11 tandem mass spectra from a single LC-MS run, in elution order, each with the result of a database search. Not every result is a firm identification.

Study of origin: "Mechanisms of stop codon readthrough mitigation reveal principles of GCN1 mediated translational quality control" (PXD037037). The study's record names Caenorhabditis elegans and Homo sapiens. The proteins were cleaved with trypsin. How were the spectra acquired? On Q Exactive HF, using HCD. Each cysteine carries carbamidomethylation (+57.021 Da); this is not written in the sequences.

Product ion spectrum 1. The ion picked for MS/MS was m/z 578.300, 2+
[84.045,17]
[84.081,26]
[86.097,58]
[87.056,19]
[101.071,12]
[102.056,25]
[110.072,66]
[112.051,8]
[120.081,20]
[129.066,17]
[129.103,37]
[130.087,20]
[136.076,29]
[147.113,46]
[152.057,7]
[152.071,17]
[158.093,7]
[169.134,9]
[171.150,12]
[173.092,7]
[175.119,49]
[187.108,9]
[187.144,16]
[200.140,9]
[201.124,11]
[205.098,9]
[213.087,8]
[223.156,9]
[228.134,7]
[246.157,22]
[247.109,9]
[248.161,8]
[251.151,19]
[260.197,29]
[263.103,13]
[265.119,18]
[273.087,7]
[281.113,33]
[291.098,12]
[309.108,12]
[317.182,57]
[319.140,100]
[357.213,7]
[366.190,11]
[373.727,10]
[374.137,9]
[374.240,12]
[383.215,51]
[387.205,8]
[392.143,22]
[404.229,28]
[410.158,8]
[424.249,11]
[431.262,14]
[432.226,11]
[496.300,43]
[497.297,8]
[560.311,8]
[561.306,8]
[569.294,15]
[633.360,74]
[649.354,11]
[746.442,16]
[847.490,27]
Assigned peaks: no assignments
Proposed sequence: unassigned

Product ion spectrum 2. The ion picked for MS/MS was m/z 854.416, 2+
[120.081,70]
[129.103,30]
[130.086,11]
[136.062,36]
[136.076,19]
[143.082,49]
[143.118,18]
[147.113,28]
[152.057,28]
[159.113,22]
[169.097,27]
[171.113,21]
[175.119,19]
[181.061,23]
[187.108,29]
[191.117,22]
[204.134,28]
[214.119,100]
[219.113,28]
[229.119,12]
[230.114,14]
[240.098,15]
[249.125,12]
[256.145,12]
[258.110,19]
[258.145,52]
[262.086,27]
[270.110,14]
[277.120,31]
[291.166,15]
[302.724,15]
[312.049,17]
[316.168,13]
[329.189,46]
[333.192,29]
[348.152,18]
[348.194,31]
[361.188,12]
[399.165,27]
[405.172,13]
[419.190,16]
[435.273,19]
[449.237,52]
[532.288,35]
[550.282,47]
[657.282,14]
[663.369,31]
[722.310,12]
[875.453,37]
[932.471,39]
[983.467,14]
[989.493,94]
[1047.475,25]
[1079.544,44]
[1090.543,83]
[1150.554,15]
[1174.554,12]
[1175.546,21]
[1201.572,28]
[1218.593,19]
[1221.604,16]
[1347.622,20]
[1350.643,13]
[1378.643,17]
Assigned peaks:
mz,ion
147.113,y(1)
204.134,y(2)
291.166,y(3)
348.194,y(4)
449.237,y(5)
550.282,y(6)
663.369,y(7)
875.453,y(9)
932.471,y(10)
989.493,y(11)
1090.543,y(12)
1218.593,y(13)
1347.622,y(14)
143.082,b(2)
214.119,b(3)
361.188,b(4)
129.103,y(1)-H2O
130.086,y(1)-NH3
187.108,y(2)-NH3
1201.572,y(13)-NH3
333.192,a(4)
191.117,int AF-CO
219.113,int AF
229.119,int DL
230.114,int QT
240.098,int EQ-H2O
249.125,int FE-CO
258.110,int EQ
270.110,int GPD
277.120,int FE
120.081,imm. F
Proposed sequence: AAAFEQTGGPDLTTGSGK [0.99]
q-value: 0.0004
Specificity: one end was not made by the enzyme

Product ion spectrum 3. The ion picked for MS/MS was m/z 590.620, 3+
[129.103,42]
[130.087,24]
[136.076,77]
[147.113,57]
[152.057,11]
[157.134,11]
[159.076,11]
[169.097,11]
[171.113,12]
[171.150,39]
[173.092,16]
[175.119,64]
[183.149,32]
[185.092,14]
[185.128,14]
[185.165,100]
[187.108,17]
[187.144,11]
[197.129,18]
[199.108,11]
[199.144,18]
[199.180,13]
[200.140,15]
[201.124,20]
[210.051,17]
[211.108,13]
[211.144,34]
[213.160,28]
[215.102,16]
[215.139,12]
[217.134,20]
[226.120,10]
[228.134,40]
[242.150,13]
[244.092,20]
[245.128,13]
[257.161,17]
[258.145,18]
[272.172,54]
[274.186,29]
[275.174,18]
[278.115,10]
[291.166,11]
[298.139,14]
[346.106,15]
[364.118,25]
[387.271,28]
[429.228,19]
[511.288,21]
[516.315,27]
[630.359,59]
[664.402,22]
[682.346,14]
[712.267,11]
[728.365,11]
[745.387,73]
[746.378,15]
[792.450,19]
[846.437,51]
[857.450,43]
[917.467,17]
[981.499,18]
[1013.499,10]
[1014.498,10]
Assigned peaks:
mz,ion
175.119,y(1)
274.186,y(2)
387.271,y(3)
516.315,y(4)
630.359,y(5)
745.387,y(6)
846.437,y(7)
917.467,y(8)
213.160,b(2)
429.228,b(4)
257.161,y(2)-NH3
728.365,y(6)-NH3
1013.499,y(9)-H2O
1014.498,y(9)-NH3
185.165,a(2)
346.106,int DTM[+15.9949]-H2O
364.118,int DTM[+15.9949]
136.076,imm. Y
Proposed sequence: IVDTM[+15.9949]YNATN[+0.9840]NELVR [0.98]
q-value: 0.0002

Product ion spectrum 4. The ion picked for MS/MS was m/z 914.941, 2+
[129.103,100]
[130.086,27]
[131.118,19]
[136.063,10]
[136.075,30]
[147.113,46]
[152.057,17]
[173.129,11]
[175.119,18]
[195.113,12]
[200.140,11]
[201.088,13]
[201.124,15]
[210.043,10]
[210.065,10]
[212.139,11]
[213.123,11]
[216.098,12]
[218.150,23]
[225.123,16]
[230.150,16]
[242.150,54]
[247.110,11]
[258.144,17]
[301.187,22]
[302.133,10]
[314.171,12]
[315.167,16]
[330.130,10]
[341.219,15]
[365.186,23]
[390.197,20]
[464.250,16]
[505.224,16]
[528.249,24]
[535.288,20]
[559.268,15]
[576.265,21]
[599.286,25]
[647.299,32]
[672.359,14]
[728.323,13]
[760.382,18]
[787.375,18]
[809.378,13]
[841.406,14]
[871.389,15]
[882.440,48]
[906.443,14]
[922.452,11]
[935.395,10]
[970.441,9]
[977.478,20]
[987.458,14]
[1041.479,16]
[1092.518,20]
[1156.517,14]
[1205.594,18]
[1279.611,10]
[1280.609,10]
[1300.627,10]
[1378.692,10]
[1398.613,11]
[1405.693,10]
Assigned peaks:
mz,ion
147.113,y(1)
218.150,y(2)
365.186,y(3)
528.249,y(4)
599.286,y(5)
728.323,y(6)
841.406,y(7)
970.441,y(8)
1041.479,y(9)
1156.517,y(10)
230.150,b(2)
559.268,b(5)
672.359,b(6)
787.375,b(7)
987.458,b(9)
1300.627,b(12)
129.103,y(1)-H2O
130.086,y(1)-NH3
200.140,y(2)-H2O
201.124,y(2)-NH3
301.187,y(3)-CH4SO
464.250,y(4)-CH4SO
535.288,y(5)-CH4SO
1092.518,y(10)-CH4SO
212.139,b(2)-H2O
213.123,b(2)-NH3
882.440,precursor-CH4SO++
302.133,int TEA
314.171,int AEL
330.130,int EAE
136.075,imm. Y
Proposed sequence: KTEAELDAELEAYM[+15.9949]AK picked at isotope +1 [0.99]
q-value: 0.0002

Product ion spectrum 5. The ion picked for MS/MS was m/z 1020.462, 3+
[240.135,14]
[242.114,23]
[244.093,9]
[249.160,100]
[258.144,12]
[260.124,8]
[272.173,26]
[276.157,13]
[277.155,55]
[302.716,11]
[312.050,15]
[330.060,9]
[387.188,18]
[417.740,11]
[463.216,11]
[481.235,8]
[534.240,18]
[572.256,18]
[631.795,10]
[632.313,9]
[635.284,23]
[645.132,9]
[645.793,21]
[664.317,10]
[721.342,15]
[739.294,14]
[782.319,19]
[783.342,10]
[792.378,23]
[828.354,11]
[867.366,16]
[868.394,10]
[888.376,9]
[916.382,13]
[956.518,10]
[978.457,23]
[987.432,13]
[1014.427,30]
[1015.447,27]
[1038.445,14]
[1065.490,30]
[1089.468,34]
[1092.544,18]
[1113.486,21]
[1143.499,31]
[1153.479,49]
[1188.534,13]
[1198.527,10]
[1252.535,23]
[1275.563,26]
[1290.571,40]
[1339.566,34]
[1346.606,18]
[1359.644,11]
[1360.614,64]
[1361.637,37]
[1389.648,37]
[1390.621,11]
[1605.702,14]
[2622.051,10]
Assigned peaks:
mz,ion
276.157,y(2)
534.240,y(4)
635.284,y(5)
782.319,y(6)
1038.445,y(8)
1153.479,y(9)
1252.535,y(10)
1339.566,y(11)
277.155,b(2)
463.216,b(4)
916.382,b(8)
1015.447,b(9)
1143.499,b(10)
572.256,b(10)++
1290.571,b(11)
645.793,b(11)++
1389.648,b(12)
258.144,y(2)-H2O
387.188,y(3)-H2O
1089.468,y(9)-CH4SO
1188.534,y(10)-CH4SO
1275.563,y(11)-CH4SO
1346.606,y(12)-CH4SO
249.160,a(2)
242.114,int TGT-H2O
244.093,int DQ
260.124,int TGT
Proposed sequence: YLADNDSHVQFVTGTASVDQQM[+15.9949]TEEEK picked at isotope +1 [0.99]
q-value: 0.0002

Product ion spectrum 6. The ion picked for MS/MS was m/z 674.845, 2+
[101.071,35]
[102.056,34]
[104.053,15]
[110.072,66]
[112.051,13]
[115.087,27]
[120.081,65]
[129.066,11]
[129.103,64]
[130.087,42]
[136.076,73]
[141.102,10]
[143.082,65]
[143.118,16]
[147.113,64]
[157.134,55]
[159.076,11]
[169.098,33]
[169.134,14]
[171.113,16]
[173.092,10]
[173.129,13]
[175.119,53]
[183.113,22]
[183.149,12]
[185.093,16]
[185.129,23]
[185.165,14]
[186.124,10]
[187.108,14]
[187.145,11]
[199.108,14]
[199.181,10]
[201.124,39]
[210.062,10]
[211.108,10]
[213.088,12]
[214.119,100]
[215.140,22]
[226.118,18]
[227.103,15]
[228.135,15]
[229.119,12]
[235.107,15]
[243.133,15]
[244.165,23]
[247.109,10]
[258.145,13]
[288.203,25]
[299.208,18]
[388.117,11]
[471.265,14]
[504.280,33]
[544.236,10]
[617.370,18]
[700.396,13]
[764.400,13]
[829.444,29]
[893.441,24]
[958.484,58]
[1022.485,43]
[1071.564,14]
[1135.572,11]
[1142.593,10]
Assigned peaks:
mz,ion
175.119,y(1)
288.203,y(2)
504.280,y(4)
764.400,y(6)
893.441,y(7)
1022.485,y(8)
1135.572,y(9)
143.082,b(2)
214.119,b(3)
700.396,y(6)-CH4SO
829.444,y(7)-CH4SO
958.484,y(8)-CH4SO
1071.564,y(9)-CH4SO
115.087,a(2)
186.124,a(3)
102.056,imm. E
104.053,imm. M
Proposed sequence: AAAIEEM[+15.9949]ISELR [0.99]
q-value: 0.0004
Specificity: one end was not made by the enzyme

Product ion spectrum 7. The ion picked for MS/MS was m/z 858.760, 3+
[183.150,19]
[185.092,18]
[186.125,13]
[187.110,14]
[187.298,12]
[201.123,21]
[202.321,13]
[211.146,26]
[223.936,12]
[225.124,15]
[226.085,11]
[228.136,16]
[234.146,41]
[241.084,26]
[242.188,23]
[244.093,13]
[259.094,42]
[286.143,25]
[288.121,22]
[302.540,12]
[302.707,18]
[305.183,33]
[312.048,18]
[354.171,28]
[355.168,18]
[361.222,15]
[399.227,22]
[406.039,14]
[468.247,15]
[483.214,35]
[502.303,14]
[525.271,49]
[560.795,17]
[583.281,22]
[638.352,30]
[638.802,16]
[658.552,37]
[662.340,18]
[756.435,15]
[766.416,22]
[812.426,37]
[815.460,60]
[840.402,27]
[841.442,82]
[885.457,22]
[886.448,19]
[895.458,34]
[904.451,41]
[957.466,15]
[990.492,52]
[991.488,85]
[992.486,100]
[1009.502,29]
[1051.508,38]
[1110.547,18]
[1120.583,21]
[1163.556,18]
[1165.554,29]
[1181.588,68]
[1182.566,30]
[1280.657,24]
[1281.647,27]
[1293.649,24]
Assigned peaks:
mz,ion
234.146,y(2)
305.183,y(3)
468.247,y(4)
525.271,y(5)
638.352,y(6)
766.416,y(7)
895.458,y(8)
1009.502,y(9)
1110.547,y(10)
1181.588,y(11)
1280.657,y(12)
502.303,b(4)
904.451,b(8)
1051.508,b(9)
1165.554,b(10)
583.281,b(10)++
991.488,y(9)-H2O
992.486,y(9)-NH3
1163.556,y(11)-H2O
638.802,b(11)-NH3++
183.150,int PI-CO
211.146,int PI
226.085,int NE-H2O
228.136,int QV
244.093,int NE
Proposed sequence: KPIYTN[+0.9840]GEFNQVATNEQLGYASK picked at isotope +1 [0.90]

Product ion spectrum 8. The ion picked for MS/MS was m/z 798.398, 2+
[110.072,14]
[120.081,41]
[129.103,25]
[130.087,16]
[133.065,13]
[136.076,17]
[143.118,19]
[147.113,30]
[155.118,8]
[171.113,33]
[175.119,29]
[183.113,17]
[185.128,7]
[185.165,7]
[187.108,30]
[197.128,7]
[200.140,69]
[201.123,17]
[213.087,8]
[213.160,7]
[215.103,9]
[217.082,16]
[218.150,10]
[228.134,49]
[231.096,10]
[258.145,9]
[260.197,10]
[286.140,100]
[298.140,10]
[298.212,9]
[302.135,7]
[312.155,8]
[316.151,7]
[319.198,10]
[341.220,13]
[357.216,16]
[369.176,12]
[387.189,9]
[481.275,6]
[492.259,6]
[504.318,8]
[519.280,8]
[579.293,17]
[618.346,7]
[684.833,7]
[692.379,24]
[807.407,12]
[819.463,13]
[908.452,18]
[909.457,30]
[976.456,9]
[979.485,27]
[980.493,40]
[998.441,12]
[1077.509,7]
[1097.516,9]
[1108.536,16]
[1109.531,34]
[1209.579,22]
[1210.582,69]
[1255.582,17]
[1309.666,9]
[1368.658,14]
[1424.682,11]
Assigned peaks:
mz,ion
147.113,y(1)
218.150,y(2)
319.198,y(3)
519.280,y(5)
998.441,y(10)
1097.516,y(11)
1255.582,y(13)
1368.658,y(14)
684.833,y(14)++
228.134,b(2)
341.220,b(3)
1077.509,b(11)
129.103,y(1)-H2O
130.087,y(1)-NH3
201.123,y(2)-NH3
481.275,b(5)-H2O
200.140,a(2)
258.145,int SAV
302.135,int AET
Proposed sequence: NILSAVGVDADAETAK and a sodium ion in place of a proton (+21.982 Da), position not fixed by the fragments [0.90]

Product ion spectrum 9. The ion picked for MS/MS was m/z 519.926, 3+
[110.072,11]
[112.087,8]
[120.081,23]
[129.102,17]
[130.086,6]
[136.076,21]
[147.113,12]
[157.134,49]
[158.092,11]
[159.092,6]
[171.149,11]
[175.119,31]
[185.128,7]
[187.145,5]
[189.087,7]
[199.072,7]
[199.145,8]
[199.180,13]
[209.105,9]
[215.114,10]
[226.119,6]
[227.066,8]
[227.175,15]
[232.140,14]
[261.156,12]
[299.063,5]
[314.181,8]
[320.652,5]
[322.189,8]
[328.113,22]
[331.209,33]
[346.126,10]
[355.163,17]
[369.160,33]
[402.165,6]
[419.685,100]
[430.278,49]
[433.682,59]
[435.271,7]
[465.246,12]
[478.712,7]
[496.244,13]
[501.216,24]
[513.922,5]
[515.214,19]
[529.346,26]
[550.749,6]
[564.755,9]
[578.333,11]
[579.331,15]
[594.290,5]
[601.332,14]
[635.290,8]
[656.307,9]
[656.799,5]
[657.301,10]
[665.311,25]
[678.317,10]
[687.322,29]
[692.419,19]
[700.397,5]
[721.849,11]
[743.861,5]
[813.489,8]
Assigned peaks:
mz,ion
175.119,y(1)
232.140,y(2)
331.209,y(3)
430.278,y(4)
529.346,y(5)
687.322,y(12)++
743.861,y(13)++
496.244,y(13)+++
185.128,b(2)
158.092,y(1)-NH3
215.114,y(2)-NH3
314.181,y(3)-NH3
678.317,y(12)-H2O++
157.134,a(2)
513.922,precursor-H2O+++
112.087,imm. R-NH3
136.076,imm. Y
Proposed sequence: ALGETLNEYVVVGR plus a calcium ion in place of two protons (+37.947 Da), site not determined [0.90]

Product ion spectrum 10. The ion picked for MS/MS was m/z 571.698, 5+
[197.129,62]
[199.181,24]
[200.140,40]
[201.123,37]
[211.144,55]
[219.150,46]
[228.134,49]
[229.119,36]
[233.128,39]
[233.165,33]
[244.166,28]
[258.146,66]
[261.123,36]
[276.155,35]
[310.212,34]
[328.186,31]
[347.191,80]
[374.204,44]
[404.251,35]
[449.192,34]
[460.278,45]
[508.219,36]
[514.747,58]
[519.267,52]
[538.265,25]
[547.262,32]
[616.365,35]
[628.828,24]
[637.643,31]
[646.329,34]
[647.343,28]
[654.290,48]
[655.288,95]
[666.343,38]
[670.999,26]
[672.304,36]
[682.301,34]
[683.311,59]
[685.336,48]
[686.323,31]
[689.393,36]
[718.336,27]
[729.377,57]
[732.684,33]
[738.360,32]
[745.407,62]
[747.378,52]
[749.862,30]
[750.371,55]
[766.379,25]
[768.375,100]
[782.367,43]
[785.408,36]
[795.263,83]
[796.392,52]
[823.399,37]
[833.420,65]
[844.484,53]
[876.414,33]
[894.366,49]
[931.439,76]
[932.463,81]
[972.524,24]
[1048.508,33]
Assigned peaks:
mz,ion
276.155,y(2)
347.191,y(3)
460.278,y(4)
616.365,y(6)
745.407,y(7)
844.484,y(8)
972.524,y(9)
628.828,y(11)++
785.408,y(14)++
646.329,b(5)
747.378,b(6)
258.146,y(2)-H2O
932.463,b(16)-H2O++
219.150,a(2)
547.262,int FRNE
Proposed sequence: VFRNETLDATHLAEFHQVEGVIAEK picked at isotope +1 [0.90]
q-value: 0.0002

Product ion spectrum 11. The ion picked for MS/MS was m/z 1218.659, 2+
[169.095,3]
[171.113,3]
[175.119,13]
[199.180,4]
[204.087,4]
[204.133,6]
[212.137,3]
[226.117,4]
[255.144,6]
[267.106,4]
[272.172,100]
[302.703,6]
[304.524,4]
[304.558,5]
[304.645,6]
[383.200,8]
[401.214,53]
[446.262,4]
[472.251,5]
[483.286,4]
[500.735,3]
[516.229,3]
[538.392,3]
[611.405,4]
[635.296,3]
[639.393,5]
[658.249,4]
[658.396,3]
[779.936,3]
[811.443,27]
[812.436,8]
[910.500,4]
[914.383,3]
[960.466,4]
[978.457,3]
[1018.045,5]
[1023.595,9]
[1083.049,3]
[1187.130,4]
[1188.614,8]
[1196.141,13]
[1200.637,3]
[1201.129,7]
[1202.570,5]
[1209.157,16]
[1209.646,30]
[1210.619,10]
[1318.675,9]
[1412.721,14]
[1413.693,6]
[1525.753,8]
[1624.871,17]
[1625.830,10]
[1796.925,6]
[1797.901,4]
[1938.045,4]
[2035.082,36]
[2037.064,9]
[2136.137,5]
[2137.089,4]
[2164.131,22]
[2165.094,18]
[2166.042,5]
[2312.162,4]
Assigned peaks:
mz,ion
175.119,y(1)
272.172,y(2)
401.214,y(3)
1202.570,y(10)
1412.721,y(12)
1624.871,y(14)
1796.925,y(16)
171.113,b(2)
483.286,b(5)
639.393,b(6)
811.443,b(8)
910.500,b(9)
1023.595,b(10)
779.936,b(15)++
2035.082,b(19)
1018.045,b(19)++
2164.131,b(20)
255.144,y(2)-NH3
383.200,y(3)-H2O
960.466,y(8)-H2O
2136.137,a(20)
1209.157,precursor-H2O++
1209.646,precursor-NH3++
Proposed sequence: VAAQLRGDVLPLSHTITFDEPR picked at isotope +1 [0.99]
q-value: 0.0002